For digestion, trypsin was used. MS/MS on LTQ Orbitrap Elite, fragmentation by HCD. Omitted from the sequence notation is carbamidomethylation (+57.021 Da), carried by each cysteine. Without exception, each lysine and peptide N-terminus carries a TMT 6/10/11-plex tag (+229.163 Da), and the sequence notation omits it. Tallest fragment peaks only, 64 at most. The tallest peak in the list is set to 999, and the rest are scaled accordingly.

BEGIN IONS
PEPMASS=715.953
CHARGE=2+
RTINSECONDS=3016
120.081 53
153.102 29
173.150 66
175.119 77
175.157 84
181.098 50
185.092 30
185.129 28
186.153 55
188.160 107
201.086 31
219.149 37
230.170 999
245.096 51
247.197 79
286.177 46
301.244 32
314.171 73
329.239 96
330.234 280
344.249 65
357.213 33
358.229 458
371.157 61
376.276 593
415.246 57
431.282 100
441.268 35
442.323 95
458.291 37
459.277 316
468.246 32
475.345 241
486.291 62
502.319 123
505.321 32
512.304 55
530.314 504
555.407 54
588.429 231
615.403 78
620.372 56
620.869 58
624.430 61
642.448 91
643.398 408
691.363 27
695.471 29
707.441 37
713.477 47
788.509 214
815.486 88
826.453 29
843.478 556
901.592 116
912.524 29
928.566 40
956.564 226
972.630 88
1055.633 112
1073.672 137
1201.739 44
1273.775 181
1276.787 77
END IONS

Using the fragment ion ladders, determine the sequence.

Precursor: m/z 715.953; charge: 2+; neutral mass: 1429.891 Da.

y series, reading in from the C-terminus, initial value water plus a proton (19.018):
y1 376.276: +357.258 = K(+229.16)
y2 475.345: +99.069 = V
y3 588.429: +113.084 = L/I
y5 788.509: +200.080 = a mass that would fit A + E
y6 901.592: +113.083 = L/I
y7 972.630: +71.038 = A
y8 1073.672: +101.042 = T
Spacing between the final y ion and MH+: 357.23 = Q with the terminal +229.16

Take a proton (1.007) as the start and read the b series from the N-terminus:
b1 358.229: +357.222 = Q with the terminal +229.16
b2 459.277: +101.048 = T
b3 530.314: +71.037 = A
b4 643.398: +113.084 = L/I
b6 843.478: +200.080 = a mass that would fit A + E
b7 956.564: +113.086 = L/I
b8 1055.633: +99.069 = V
Spacing between the final b ion and MH+ minus water: 357.26 = K(+229.16)

Reading, N- to C-terminus: QTAL(200.080 Da)LVK (unresolved stretches are given as masses). Leu and Ile weigh the same, so both are written L.

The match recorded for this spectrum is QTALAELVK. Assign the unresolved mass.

AE accounts for the 200.080 gap (calc. 200.080).
Calculated mass 1429.891 Da; observed 1429.891 Da.

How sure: 99%
Peak labels:
* 185.13 = internal-AL
* 201.09 = internal-AE
* 230.17 = whole tag
* 286.18 = internal-TAL
* 314.17 = internal-LAE
* 330.23 = a1
* 357.21 = internal-TALA
* 358.23 = b1
* 376.28 = y1
* 431.28 = a2
* 441.27 = b2-H2O
* 459.28 = b2
* 475.35 = y2
* 502.32 = a3
* 512.30 = b3-H2O
* 530.31 = b3
* 588.43 = y3
* 615.40 = a4
* 643.40 = b4
* 707.44 = prec-NH3++
* 788.51 = y5
* 815.49 = a6
* 826.45 = b6-NH3
* 843.48 = b6
* 901.59 = y6
* 928.57 = a7
* 956.56 = b7
* 972.63 = y7
* 1055.63 = b8
* 1073.67 = y8